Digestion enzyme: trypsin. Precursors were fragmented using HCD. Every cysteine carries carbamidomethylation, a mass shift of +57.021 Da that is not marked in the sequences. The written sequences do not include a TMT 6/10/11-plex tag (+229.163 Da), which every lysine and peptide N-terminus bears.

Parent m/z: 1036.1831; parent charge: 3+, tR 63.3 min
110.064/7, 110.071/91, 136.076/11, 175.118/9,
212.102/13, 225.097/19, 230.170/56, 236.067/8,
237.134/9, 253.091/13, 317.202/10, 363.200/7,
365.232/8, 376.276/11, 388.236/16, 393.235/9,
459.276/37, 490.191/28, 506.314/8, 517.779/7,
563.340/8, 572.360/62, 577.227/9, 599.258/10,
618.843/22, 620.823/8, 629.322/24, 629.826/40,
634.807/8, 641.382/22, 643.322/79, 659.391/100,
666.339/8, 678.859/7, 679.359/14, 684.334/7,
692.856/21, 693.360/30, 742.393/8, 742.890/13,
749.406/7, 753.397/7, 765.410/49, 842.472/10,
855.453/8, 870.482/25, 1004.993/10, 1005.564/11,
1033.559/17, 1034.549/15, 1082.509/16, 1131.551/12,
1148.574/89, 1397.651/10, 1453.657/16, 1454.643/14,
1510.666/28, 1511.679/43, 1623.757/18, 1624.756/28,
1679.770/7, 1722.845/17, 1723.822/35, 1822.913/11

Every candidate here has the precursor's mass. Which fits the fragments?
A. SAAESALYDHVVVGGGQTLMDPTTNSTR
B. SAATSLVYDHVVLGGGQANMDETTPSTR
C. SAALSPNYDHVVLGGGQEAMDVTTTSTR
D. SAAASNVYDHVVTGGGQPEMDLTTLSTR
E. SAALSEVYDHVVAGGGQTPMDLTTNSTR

Candidate C, SAALSPNYDHVVLGGGQEAMDVTTTSTR. How many b and y ions match? 5 for A, 5 for B, 20 for C, 5 for D and 7 for E.

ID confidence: very high, 99%
Peak assignments:
b5: 659.391
imm(H): 110.071
b9: 1148.574
b10++: 643.322
b4: 572.360
tag ion: 230.170
y7: 765.410
y15 isotope: 1511.679
b3: 459.276
b11++ isotope: 693.360
y16 isotope: 1624.756
y15: 1510.666
int. PNYD: 490.191
b7: 870.482
b5-H2O: 641.382
b11++: 692.856
int. DH-CO: 225.097
y16: 1623.757
y17: 1722.845
b8: 1033.559
y10: 1082.509
b2: 388.236
y14: 1453.657
int. DH: 253.091
b12++ isotope: 742.890
int. PN: 212.102
b9-NH3: 1131.551
imm(Y): 136.076
b1: 317.202
int. HV: 237.134
y1: 175.118
b12++: 742.393
y6: 666.339
b10-NH3++: 634.807
y3: 363.200
b11-NH3++: 684.334